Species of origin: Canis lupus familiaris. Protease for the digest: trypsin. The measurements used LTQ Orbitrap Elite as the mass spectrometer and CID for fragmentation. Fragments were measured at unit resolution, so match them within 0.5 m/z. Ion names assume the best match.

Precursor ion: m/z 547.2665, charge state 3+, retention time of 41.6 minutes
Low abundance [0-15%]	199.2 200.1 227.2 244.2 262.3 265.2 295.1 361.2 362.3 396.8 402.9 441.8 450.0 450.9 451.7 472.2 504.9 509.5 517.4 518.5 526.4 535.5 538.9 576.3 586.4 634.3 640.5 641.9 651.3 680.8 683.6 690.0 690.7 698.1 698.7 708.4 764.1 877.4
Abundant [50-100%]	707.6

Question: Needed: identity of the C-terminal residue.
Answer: Lysine, K.

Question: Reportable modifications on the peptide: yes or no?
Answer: No, nothing to report.

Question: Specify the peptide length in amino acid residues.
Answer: Residues: 13.

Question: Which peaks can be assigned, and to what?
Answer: 396.8 is y6++, 586.4 is y9++ +YTD, 651.3 is y10++ +E, 707.6 is y11++ +L, 764.1 is y12++ +L, 227.2 is b2 +LL, 641.9 is y10-H2O++, 199.2 is a2

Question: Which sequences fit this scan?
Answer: LLLEYTDSHYEEK
Conf.: 99%
Other possibilities: none

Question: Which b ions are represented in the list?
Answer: b2.